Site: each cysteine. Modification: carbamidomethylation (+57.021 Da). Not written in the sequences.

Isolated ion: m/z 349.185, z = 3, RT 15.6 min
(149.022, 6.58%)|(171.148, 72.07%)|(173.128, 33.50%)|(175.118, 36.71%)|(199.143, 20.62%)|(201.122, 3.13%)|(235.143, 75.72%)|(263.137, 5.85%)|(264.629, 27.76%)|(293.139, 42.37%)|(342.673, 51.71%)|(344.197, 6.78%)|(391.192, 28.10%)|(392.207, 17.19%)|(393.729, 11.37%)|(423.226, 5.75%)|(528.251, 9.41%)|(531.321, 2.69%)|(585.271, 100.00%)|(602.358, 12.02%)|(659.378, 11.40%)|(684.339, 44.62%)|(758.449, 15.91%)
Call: YVVVGHSER
Conf.: 99%
PTMs: none; Elemental formula: C46H72N14O14; Monoisotopic mass: 1044.5352 Da; Intensity explained: 84%; Backbone bonds with an ion: 6 of 8; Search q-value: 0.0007; Measured neutral mass: 1044.533 Da
Peak assignments:
- 175.118: y1
- 391.192: y3
- 528.251: y4
- 264.629: y4²⁺
- 585.271: y5
- 293.139: y5²⁺
- 684.339: y6
- 342.673: y6²⁺
- 392.207: y7²⁺
- 263.137: b2
- 344.197: b3-H2O
- 235.143: a2
- 171.148: internal VV-CO
- 199.143: internal VV

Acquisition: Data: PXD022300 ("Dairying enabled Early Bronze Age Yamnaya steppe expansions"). Recorded for this sample: organism: Homo sapiens; material: dental calculus (ancient). The peptides result from digestion with trypsin. Source instrument: Q Exactive HF.